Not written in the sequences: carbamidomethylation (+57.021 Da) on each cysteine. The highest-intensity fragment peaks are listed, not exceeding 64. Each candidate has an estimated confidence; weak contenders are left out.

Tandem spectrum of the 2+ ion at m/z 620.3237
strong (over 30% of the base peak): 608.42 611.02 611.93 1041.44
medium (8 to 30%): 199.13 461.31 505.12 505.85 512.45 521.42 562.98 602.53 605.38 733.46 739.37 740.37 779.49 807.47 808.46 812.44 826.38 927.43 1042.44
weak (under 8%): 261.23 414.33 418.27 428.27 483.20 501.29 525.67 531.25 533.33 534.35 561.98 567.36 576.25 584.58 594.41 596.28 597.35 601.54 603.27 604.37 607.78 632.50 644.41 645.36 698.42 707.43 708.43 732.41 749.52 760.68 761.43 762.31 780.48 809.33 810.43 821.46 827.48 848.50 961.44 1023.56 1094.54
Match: VVNTSMFSLNK (0.99)
Elemental formula: C54H90N14O17S | Calculated mass: 1238.6329 Da | Intensity explained: 56% | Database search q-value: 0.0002 | Measured neutral mass: 1238.633 Da | Stretches of unproven order: S8-L9, N10-K11
Peaks accounted for: y2+ = 261.23, y4+ = 461.31, y5+ = 608.42, y6+ = 739.37, y7+ = 826.38, y8+ = 927.43, y9+ = 1041.44, y9++ = 521.42, b2+ = 199.13, b5+ = 501.29, b7+ = 779.49, y7-H2O+ = 808.46, y9-H2O+ = 1023.56, y9-H2O++ = 512.45, b5-H2O+ = 483.20, b7-H2O+ = 761.43, b7-NH3+ = 762.31, b8-H2O+ = 848.50, b9-H2O+ = 961.44, precursor-H2O++ = 611.02, y6+ iso1 = 740.37, b7+ iso1 = 780.48, y7+ iso1 = 827.48, y9+ iso1 = 1042.44

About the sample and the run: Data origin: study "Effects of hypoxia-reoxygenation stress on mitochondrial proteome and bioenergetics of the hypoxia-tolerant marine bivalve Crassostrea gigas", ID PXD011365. Origin (species): Magallana gigas. Proteins were cut into peptides with trypsin. Low-resolution MS/MS; allow 0.5 m/z on fragment masses.